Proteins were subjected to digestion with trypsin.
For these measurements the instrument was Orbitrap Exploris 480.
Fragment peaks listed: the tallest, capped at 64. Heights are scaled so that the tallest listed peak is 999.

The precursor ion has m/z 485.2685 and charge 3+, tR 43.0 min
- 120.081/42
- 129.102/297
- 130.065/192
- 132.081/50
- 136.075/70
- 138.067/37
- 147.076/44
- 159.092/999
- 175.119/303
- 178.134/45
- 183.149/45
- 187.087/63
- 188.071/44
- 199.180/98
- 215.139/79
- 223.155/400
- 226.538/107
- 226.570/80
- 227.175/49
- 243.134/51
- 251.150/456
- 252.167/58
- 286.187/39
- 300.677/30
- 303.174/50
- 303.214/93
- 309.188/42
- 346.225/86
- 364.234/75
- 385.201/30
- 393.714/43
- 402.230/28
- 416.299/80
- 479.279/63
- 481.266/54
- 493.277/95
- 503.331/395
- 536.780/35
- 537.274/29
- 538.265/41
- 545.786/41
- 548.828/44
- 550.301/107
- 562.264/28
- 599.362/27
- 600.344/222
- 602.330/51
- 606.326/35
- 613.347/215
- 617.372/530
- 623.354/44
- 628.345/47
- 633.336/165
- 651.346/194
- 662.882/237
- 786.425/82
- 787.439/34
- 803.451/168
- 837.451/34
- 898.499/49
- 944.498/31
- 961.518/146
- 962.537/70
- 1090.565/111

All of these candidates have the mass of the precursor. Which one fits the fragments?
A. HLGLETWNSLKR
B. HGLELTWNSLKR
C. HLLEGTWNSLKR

(C)

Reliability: firm
Interpreted peaks: Imm-W 159.092, y1 175.119, int LL-CO 199.180, int LE-CO 215.139, a2 223.155, int LL 227.175, int LE 243.134, b2 251.150, y4^2+ 252.167, y2-NH3 286.187, y5-NH3^2+ 300.677, y2 303.214, y5^2+ 309.188, b3-H2O 346.225, b3 364.234, y6-NH3^2+ 393.714, y6^2+ 402.230, y3 416.299, y8^2+ 481.266, b4 493.277, y4 503.331, y9-H2O^2+ 536.780, y9-NH3^2+ 537.274, y9^2+ 545.786, b5 550.301, y5-H2O 599.362, y5-NH3 600.344, y10^2+ 602.330, y5 617.372, a6 623.354, b6-H2O 633.336, b6 651.346, y6-NH3 786.425, y6 803.451, y8-NH3 944.498, y8 961.518, y9 1090.565